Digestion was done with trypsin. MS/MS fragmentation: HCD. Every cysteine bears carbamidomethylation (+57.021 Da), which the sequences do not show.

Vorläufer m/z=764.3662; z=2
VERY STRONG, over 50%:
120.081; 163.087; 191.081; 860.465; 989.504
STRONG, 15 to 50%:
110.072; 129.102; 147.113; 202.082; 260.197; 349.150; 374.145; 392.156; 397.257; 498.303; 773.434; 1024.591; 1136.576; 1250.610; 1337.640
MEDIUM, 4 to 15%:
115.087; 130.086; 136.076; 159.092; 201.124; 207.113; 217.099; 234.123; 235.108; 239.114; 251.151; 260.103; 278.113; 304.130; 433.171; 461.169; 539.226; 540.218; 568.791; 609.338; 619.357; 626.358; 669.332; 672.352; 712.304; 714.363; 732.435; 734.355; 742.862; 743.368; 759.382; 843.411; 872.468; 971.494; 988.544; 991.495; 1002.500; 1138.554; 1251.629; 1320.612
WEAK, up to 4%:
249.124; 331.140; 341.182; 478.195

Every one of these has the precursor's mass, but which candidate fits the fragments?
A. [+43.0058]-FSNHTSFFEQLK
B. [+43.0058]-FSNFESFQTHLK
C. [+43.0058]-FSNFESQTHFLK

(B)
The counts of b and y ions that match are 10 for A, 17 for B and 14 for C.

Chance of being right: 99%
Ions assigned: Imm-H at 110.072; Imm-F at 120.081; y1-H2O+ at 129.102; y1-NH3+ at 130.086; y1+ at 147.113; a1+ at 163.087; b1+ at 191.081; internal SN at 202.082; internal SF-CO at 207.113; internal SF-H2O at 217.099; internal SF at 235.108; internal TH at 239.114; internal HL at 251.151; b2-H2O+ at 260.103; y2+ at 260.197; b2+ at 278.113; internal SNF-H2O at 331.140; internal SNF at 349.150; b3-H2O+ at 374.145; b3+ at 392.156; y3+ at 397.257; internal SNFE at 478.195; y4+ at 498.303; b4+ at 539.226; y9++ at 568.791; y5-NH3+ at 609.338; y5+ at 626.358; y11++ at 669.332; y6+ at 773.434; y7+ at 860.465; y8-H2O+ at 971.494; y8+ at 989.504; y9+ at 1136.576; y10+ at 1250.610; y11-NH3+ at 1320.612; y11+ at 1337.640